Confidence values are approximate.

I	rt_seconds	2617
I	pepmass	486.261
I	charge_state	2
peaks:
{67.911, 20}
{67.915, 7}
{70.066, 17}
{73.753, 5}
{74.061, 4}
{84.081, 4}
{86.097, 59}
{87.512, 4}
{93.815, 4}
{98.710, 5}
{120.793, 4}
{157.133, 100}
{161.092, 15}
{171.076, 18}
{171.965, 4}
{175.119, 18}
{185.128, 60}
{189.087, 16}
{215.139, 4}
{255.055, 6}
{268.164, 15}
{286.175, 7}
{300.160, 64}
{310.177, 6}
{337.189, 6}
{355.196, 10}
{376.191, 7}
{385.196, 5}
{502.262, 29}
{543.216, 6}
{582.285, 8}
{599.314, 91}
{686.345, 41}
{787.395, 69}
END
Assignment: ALTSPPTER
Certainty: secure
Intensity explained: 88% | Backbone bonds with an ion: 5 of 8 | Observed mass: 970.507 Da
Matched peaks:
* 175.119 = y1+
* 502.262 = y4+
* 599.314 = y5+
* 300.160 = y5++
* 686.345 = y6+
* 787.395 = y7+
* 185.128 = b2+
* 286.175 = b3+
* 582.285 = y5-NH3+
* 385.196 = y7-H2O++
* 268.164 = b3-H2O+
* 355.196 = b4-H2O+
* 157.133 = a2+
* 161.092 = int(TS-CO)
* 171.076 = int(TS-H2O)
* 189.087 = int(TS)
* 215.139 = int(LT)
* 70.066 = imm. P
* 74.061 = imm. T
* 86.097 = imm. L/I

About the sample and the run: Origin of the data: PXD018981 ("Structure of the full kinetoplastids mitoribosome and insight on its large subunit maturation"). Species in the dataset: Leishmania tarentolae and Trypanosoma cruzi cruzi. For digestion, trypsin was used. Data were collected on Q Exactive.